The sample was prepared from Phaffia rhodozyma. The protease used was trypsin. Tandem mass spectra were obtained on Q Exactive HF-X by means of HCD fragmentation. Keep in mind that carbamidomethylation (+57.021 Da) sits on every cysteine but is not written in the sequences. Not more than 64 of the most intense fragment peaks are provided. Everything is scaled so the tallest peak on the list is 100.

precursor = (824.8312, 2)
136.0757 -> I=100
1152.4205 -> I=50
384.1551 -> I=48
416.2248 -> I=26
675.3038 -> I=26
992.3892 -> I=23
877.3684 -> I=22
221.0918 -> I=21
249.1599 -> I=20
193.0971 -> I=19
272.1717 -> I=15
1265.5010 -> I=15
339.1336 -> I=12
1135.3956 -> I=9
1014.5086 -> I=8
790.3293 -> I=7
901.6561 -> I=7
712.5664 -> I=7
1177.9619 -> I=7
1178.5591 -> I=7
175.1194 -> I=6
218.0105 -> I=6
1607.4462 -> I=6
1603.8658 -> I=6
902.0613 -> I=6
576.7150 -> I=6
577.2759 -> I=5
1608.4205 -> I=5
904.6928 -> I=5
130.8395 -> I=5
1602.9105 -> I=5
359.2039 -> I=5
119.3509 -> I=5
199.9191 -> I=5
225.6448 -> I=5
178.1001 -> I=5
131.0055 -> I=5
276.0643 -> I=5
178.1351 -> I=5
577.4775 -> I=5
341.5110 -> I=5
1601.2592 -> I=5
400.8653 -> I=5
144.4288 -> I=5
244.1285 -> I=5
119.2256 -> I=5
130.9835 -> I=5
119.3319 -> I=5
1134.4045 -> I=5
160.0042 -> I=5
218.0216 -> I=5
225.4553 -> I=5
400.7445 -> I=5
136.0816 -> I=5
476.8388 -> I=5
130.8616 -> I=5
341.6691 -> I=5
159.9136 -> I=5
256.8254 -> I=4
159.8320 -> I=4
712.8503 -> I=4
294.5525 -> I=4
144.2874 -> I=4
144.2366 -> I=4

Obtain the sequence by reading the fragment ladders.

The precursor ion at m/z 824.8312 carries charge 2+, so its neutral mass is 1647.648 Da.

y series from the C-terminal end, starting value H2O + H+ (19.018):
y1 175.1194: +156.1016 = R
y2 272.1717: +97.0523 = P
y3 359.2039: +87.0322 = S
y4 416.2248: +57.0209 = G
y? 675.3038: +259.0790 = a gap, left open
y? 790.3293: +115.0255 = D
y? 877.3684: +87.0391 = S
y? 992.3892: +115.0208 = D
y? 1152.4205: +160.0313 = C(+57.02)
y? 1265.5010: +113.0805 = L/I
The gap from the last y ion to the whole peptide (MH+) is 383.15, which corresponds to a gap, left open

b series, N-terminal residue first, counted from a proton (1.007):
b2 221.0918: +220.0845 = a gap (could be G + Y, in either order)
b3 384.1551: +163.0633 = Y

Partial sequence: [gap 220.0845]YLCDSD[gap 259.0790]GSPR. L = Leu or Ile.

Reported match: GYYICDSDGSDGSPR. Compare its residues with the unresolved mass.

220.0845 Da is GY, whose residues add up to 220.085.
259.0790 Da is GSD, whose residues add up to 259.080.
Total: 1647.647 Da calculated, 1647.648 Da from the precursor.

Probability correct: 0.99
Assignments:
ion	m/z
immonium Y	136.0757
y1	175.1194
a2	193.0971
b2	221.0918
y2	272.1717
int(CD)	276.0643
y3	359.2039
b3	384.1551
y4	416.2248
y11(2+)	576.7150
y7	675.3038
y8	790.3293
y9	877.3684
y10	992.3892
y11-H2O	1134.4045
y11-NH3	1135.3956
y11	1152.4205
y12	1265.5010